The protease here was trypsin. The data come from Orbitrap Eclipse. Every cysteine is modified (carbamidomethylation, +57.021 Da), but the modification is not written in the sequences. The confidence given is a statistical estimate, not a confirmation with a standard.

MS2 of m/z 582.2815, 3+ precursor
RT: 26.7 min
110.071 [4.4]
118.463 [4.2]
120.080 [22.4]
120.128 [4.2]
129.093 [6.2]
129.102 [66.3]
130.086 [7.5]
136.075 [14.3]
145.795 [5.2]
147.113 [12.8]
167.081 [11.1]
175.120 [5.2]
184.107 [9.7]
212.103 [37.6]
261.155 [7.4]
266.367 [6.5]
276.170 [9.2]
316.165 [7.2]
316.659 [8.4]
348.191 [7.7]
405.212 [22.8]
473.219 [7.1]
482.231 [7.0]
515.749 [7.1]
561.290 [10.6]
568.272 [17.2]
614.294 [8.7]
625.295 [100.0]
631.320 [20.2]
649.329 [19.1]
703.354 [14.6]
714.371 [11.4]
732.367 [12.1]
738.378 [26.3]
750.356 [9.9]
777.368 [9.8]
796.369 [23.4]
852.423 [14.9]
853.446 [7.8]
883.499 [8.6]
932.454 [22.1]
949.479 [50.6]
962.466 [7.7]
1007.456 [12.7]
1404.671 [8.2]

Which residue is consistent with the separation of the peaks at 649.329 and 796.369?
It works out to 147.040, which fits methionine (M) with oxidation (residue mass 147.035).

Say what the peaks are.
y1+ +K 147.113, y2+ +N 261.155, y3+ +S 348.191, y4+ +G 405.212, y5+ +Y 568.272, y6+ +G 625.295, y7+ +I 738.378, y8+ +N 852.423, y9+ +P 949.479, b2+ +FK 276.170, b6+ 649.329, b7+ +M[Oxidation] 796.369, b9+ +PN 1007.456, y1-H2O+ 129.102, y1-NH3+ 130.086, y9-NH3+ 932.454, b3-NH3+ 316.165, b6-H2O+ 631.320, b6-NH3++ 316.659, b7-CH4SO+ 732.367, internal PN-CO 184.107, internal PN 212.103, Imm-F 120.080, Imm-Y 136.075

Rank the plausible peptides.
FKGTNTM[Oxidation]PNIGYGSNK
How sure: 99%